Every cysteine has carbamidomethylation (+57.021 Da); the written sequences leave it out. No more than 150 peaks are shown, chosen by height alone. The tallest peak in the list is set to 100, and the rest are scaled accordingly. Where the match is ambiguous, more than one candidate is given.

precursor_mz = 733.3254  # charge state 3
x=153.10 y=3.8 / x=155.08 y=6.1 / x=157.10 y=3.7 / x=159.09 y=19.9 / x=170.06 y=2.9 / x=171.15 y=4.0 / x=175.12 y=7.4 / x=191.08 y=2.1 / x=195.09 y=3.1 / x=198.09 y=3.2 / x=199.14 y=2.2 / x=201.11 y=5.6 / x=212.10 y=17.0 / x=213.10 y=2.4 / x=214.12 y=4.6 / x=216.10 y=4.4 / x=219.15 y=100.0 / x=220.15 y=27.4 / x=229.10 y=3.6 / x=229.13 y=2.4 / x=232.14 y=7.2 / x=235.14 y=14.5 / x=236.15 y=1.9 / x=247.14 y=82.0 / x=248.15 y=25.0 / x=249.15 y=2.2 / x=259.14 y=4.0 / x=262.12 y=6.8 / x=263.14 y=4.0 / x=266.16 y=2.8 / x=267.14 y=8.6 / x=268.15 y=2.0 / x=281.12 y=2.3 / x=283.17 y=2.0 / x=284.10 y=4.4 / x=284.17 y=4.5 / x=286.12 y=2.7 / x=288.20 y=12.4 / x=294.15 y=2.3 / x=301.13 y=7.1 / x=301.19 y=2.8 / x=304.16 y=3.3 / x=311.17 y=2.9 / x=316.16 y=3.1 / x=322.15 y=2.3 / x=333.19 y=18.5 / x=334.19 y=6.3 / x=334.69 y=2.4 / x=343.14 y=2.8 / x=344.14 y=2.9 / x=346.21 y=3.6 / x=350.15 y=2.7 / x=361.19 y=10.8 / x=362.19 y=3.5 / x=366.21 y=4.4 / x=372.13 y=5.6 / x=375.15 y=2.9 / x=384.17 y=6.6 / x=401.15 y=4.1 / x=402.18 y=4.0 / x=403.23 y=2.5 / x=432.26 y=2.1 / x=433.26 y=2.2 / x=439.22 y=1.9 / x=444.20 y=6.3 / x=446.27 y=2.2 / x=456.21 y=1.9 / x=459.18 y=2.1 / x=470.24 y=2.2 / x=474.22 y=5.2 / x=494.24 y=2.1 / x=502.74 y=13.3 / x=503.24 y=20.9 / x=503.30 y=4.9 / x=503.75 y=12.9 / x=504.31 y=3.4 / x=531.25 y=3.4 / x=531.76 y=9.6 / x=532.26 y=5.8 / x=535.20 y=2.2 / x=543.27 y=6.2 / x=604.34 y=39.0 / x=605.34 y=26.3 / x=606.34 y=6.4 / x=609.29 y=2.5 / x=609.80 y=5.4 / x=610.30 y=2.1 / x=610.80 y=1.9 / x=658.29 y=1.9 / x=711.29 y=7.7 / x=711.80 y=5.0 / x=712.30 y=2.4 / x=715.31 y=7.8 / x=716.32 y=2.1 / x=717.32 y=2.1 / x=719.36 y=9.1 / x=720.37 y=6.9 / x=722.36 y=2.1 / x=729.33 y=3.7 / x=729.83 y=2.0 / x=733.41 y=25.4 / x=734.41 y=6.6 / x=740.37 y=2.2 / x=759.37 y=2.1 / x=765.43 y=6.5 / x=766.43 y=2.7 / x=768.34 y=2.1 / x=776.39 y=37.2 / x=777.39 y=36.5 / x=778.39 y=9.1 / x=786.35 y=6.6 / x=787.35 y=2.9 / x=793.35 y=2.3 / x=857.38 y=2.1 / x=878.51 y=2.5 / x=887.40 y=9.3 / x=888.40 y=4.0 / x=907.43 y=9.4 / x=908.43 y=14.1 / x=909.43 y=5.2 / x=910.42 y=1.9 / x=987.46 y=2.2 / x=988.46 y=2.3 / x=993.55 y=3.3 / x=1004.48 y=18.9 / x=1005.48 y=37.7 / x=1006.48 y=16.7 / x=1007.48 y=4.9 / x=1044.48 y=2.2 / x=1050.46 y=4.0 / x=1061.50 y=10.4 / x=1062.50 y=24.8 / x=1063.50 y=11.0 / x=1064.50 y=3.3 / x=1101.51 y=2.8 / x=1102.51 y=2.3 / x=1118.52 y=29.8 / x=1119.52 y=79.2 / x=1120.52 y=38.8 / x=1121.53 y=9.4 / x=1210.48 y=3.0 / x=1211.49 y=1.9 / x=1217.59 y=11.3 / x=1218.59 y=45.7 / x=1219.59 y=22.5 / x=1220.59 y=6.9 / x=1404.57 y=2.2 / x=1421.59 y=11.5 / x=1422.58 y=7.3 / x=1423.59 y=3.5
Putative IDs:
* VYWNTIPNCYTAGDVCHK [high, 90%]
Mods: only the fixed ones
Error: -8.1 ppm
Matched intensity: 11%
Bond coverage: 11 of 17
Source protein: Acetate--CoA ligase (acsA, A0A0K2GF43)
Residues: 484-501
Organism: Nitrospira moscoviensis
Neutral mass: 2196.954 Da
Explained peaks: W immonium = 159.09, a(2) = 235.14, a(2) isotope = 236.15, b(2) = 263.14, y(2)-H2O = 266.16, y(2)-NH3 = 267.14, y(2)-NH3 isotope = 268.15, y(2) = 284.17, y(3) = 444.20, y(4) = 543.27, y(5) = 658.29, y(12)(2+) = 711.29, y(12)(2+) isotope = 711.80, y(12)(2+) 2nd isotope = 712.30, y(6) = 715.31, y(6) isotope = 716.32, b(6)-H2O = 759.37, y(7)-H2O = 768.34, y(7) = 786.35, y(7) isotope = 787.35, y(8) = 887.40, y(8) isotope = 888.40, y(9) = 1050.46, y(10) = 1210.48, y(10) isotope = 1211.49, y(12)-NH3 = 1404.57, y(12) = 1421.59, y(12) isotope = 1422.58, y(12) 2nd isotope = 1423.59
Likely also present: FVVGGPMGDTGLTGR, 2+, precursor 732.36. Ions: y(1) = 175.12, y(2) = 232.14, b(2) = 247.14, y(3) = 333.19, b(3) = 346.21, b(4) = 403.23, y(4) = 446.27, y(6) = 604.34, y(7) = 719.36, y(8) = 776.39, y(9) = 907.43, y(10) = 1004.48, y(11) = 1061.50, y(12) = 1118.52, y(13) = 1217.59

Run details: Species: Nitrospira moscoviensis. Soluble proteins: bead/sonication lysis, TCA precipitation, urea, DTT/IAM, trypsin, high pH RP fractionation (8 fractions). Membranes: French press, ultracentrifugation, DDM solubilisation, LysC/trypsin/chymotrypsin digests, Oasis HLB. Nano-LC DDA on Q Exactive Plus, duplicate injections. Sample conditions: run type: fraction series; strain: M-1; genome: NZ_CP011801.1; material: cells; medium: NOB mineral salts medium with nitrite; setting: membrane bioreactor, steady state; extract: soluble protein fraction, high pH reversed-phase fractionated; fraction: high pH fraction 6. Proteins were cut into peptides with trypsin.